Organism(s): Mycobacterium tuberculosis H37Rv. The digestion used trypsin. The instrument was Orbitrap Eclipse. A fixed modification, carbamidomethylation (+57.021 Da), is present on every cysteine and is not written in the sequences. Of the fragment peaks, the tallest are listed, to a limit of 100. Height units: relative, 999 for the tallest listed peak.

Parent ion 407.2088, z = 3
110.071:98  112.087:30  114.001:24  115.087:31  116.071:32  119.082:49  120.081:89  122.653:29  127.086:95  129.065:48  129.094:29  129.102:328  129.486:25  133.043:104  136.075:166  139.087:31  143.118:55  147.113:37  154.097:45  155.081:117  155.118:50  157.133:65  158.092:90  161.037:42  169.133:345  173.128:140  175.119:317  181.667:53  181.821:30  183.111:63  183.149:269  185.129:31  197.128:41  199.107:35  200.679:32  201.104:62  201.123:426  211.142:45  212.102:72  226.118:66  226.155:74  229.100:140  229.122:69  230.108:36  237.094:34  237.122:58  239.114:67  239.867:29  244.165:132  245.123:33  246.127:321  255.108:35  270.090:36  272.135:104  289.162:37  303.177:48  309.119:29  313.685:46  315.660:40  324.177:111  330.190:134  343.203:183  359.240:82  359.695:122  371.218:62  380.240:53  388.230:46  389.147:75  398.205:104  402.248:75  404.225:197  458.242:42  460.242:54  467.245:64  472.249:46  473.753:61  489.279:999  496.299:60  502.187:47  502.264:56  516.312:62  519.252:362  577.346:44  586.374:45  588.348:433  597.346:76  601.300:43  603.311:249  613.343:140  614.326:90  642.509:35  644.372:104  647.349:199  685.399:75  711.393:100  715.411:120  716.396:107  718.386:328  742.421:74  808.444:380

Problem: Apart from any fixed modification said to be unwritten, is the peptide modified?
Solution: No modifications to list.

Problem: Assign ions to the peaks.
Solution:
y1 +R: 175.119
y3 +QT: 404.225
y4 +D: 519.252
y5 +K: 647.349
y5^2+: 324.177
y6 +A: 718.386
y6^2+: 359.695
y8^2+ +DI: 473.753
b3 +CLD: 389.147
y1-NH3: 158.092
y5-NH3^2+: 315.660
a1: 133.043
a2: 246.127
Imm-R-NH3: 112.087

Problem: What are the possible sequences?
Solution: CLDIAKDQTR (99%)
Apparently also in the isolation window: LATQPNTHALR (3+, m/z 407.90): b2 185.129, y3 359.240, y4 496.299, y5 597.346, y6 711.393, y7 808.444